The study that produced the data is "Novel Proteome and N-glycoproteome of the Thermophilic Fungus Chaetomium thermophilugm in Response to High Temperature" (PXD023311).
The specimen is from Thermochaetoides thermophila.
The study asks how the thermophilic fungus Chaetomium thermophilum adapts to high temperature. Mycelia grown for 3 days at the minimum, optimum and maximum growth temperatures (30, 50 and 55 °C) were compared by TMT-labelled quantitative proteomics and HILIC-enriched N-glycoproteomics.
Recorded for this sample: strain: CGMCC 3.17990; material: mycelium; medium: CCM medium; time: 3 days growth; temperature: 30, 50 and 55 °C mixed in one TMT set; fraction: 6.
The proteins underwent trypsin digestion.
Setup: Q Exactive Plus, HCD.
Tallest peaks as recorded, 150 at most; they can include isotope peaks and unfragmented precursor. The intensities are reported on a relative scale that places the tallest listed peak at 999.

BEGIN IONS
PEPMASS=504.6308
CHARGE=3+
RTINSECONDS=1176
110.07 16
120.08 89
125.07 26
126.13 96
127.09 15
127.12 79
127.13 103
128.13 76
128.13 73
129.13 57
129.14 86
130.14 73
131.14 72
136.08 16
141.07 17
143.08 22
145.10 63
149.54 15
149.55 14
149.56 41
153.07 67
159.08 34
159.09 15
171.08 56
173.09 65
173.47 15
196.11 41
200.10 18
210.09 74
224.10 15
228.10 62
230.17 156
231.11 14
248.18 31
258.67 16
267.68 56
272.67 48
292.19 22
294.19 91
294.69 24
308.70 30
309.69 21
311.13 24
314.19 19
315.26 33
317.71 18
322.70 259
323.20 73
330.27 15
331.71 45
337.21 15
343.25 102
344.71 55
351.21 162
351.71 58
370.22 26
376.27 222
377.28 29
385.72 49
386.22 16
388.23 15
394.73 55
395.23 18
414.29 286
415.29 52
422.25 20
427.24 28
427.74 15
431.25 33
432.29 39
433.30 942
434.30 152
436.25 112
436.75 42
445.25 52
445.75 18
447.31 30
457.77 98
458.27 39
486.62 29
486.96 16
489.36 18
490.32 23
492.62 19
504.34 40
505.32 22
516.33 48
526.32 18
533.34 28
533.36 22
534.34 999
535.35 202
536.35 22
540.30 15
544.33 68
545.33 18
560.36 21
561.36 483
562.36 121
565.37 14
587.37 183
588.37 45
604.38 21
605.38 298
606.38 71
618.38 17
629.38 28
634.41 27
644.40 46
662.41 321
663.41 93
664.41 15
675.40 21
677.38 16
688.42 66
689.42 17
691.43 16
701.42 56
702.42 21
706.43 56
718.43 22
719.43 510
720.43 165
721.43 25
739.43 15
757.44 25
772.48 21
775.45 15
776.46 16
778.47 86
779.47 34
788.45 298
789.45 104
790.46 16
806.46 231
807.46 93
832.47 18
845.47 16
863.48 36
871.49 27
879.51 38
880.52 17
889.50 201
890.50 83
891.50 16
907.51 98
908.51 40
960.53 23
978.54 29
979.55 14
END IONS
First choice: (tmt)-IAFTGSTATGK(tmt) (0.99)
Elemental formula: C62[13C]8H116N14[15N]2O20 | Calculated monoisotopic mass: 1510.8761 Da | Mass error: -3.6 ppm | Bonds covered: 10 of 10 | Protein's organism: Chaetomium thermophilum
Fragment matches: 120.08 immonium F, 126.13 reporter ion, 127.12 reporter ion, 127.13 reporter ion, 128.13 reporter ion, 128.13 reporter ion, 129.13 reporter ion, 129.14 reporter ion, 130.14 reporter ion, 131.14 reporter ion, 141.07 int(TG-H2O), 145.10 int(TA-CO), 159.08 int(TG), 173.09 int(TA), 230.17 intact tag, 258.67 y3-H2O²⁺, 267.68 y3²⁺, 294.19 y4-H2O²⁺, 294.69 y4-H2O²⁺ 13C, 315.26 a1, 343.25 b1, 344.71 y5-H2O²⁺, 376.27 y1, 377.28 y1 13C, 388.23 y6-H2O²⁺, 414.29 b2, 415.29 b2 13C, 433.30 y2, 434.30 y2 13C, 516.33 y3-H2O, 533.36 a3, 534.34 y3, 535.35 y3 13C, 536.35 y3 13C2, 561.36 b3, 562.36 b3 13C, 587.37 y4-H2O, 588.37 y4-H2O 13C, 605.38 y4, 606.38 y4 13C, 634.41 a4, 644.40 b4-H2O, 662.41 b4, 663.41 b4 13C, 664.41 b4 13C2, 688.42 y5-H2O, 689.42 y5-H2O 13C, 691.43 a5, 701.42 b5-H2O, 702.42 b5-H2O 13C, 706.43 y5, 719.43 b5, 720.43 b5 13C, 721.43 b5 13C2, 775.45 y6-H2O, 778.47 a6, 779.47 a6 13C, 788.45 b6-H2O, 789.45 b6-H2O 13C, 790.46 b6-H2O 13C2, 806.46 b6, 807.46 b6 13C, 832.47 y7-H2O, 879.51 a7, 880.52 a7 13C, 889.50 b7-H2O, 890.50 b7-H2O 13C, 891.50 b7-H2O 13C2, 907.51 b7, 908.51 b7 13C, 960.53 b8-H2O, 978.54 b8, 979.55 b8 13C